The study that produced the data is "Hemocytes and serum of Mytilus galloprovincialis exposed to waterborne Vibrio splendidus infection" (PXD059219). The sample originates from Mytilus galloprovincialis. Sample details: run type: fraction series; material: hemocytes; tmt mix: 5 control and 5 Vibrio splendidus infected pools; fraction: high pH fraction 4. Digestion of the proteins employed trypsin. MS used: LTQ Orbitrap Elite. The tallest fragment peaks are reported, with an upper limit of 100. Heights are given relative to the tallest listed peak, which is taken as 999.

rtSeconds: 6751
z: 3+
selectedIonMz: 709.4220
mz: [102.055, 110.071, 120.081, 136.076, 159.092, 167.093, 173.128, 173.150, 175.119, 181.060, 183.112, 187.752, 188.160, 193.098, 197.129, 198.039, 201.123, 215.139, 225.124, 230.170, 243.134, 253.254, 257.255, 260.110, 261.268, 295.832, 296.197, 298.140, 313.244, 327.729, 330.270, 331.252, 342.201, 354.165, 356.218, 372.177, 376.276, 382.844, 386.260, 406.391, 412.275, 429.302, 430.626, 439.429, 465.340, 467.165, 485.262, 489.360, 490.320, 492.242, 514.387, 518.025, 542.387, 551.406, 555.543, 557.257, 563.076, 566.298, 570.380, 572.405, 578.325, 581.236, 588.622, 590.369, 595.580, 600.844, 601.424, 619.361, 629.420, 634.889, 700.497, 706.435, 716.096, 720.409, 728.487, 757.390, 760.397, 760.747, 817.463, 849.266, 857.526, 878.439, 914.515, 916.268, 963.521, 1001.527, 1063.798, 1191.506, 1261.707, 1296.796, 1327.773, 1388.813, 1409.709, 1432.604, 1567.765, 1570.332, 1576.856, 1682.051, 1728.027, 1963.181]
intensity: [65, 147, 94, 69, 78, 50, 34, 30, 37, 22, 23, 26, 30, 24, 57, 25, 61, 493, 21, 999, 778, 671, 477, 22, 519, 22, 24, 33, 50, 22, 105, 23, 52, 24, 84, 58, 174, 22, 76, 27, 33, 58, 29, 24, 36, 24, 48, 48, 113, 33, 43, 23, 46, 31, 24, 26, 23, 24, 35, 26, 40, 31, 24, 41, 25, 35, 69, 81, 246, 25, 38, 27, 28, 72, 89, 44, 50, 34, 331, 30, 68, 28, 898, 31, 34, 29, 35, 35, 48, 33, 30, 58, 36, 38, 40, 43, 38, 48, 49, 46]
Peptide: LEIEVSLAK[TMT6plex]PPTENK[TMT6plex]
Match confidence: 99%
Theoretical neutral mass: 2125.2400 Da
Precursor error: +2.0 ppm
Matched intensity: 49%
Bond coverage: 9 of 14
Source protein: Heterogeneous nuclear ribonucleoprotein R (MGAL_10B033442, A0A8B6EPK5)
Position in protein: 395-409
Organism: Mytilus galloprovincialis
Order not shown by the fragments: L1-E2, V5-K9
Assignments:
376.276 y1 +K[TMT6plex]
490.320 y2 +N
619.361 y3 +E
720.409 y4 +T
817.463 y5 +P
914.515 y6 +P
243.134 b2 +LE
356.218 b3 +I
485.262 b4 +E
225.124 b2-H2O
215.139 a2
342.201 IEV internal
354.165 EIE-H2O internal
372.177 EIE internal
542.387 LAK[TMT6plex] internal
629.420 SLAK[TMT6plex] internal
102.055 imm. E
230.170 whole tag